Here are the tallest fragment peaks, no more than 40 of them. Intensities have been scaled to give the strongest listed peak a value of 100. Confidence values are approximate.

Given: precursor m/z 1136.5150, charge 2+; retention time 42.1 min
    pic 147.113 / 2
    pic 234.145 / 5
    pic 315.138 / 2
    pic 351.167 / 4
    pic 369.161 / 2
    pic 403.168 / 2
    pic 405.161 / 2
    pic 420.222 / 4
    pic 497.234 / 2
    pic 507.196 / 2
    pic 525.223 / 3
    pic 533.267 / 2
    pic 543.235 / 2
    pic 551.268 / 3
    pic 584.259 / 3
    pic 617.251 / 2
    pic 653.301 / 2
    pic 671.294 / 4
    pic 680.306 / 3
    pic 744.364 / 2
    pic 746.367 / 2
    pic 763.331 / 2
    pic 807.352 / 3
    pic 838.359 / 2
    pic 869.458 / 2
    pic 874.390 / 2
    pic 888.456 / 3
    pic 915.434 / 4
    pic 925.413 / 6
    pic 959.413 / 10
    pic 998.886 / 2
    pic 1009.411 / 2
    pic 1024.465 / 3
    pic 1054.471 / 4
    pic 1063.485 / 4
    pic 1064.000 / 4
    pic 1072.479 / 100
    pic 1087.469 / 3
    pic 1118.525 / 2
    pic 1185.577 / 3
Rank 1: GAPPSSSSPFGDIFSGTEMWSK
Confidence in the match: 99%
Modified residues: none
Chemical formula: C101H146N24O34S
Explained intensity: 73%
Annotated peaks:
    pic 147.113 / 2 "y1"
    pic 234.145 / 5 "y2"
    pic 315.138 / 2 "n/a"
    pic 351.167 / 4 "n/a"
    pic 369.161 / 2 "n/a"
    pic 403.168 / 2 "n/a"
    pic 405.161 / 2 "MWS internal"
    pic 420.222 / 4 "y3"
    pic 497.234 / 2 "b6"
    pic 507.196 / 2 "n/a"
    pic 525.223 / 3 "n/a"
    pic 533.267 / 2 "n/a"
    pic 543.235 / 2 "n/a"
    pic 551.268 / 3 "y4"
    pic 584.259 / 3 "b7"
    pic 617.251 / 2 "n/a"
    pic 653.301 / 2 "b8-H2O"
    pic 671.294 / 4 "b8"
    pic 680.306 / 3 "y5"
    pic 744.364 / 2 "n/a"
    pic 746.367 / 2 "n/a"
    pic 763.331 / 2 "y6-H2O"
    pic 807.352 / 3 "n/a"
    pic 838.359 / 2 "n/a"
    pic 869.458 / 2 "n/a"
    pic 874.390 / 2 "n/a"
    pic 888.456 / 3 "n/a"
    pic 915.434 / 4 "b10"
    pic 925.413 / 6 "y8"
    pic 959.413 / 10 "n/a"
    pic 998.886 / 2 "n/a"
    pic 1009.411 / 2 "n/a"
    pic 1024.465 / 3 "n/a"
    pic 1054.471 / 4 "y9-H2O"
    pic 1063.485 / 4 "y20-H2O++"
    pic 1064.000 / 4 "n/a"
    pic 1072.479 / 100 "y9"
    pic 1087.469 / 3 "b12"
    pic 1118.525 / 2 "n/a"
    pic 1185.577 / 3 "y10"

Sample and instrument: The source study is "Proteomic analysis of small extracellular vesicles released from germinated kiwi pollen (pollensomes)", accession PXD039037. Origin (species): Actinidia chinensis. For digestion, trypsin was used. Acquisition was done on TripleTOF 6600.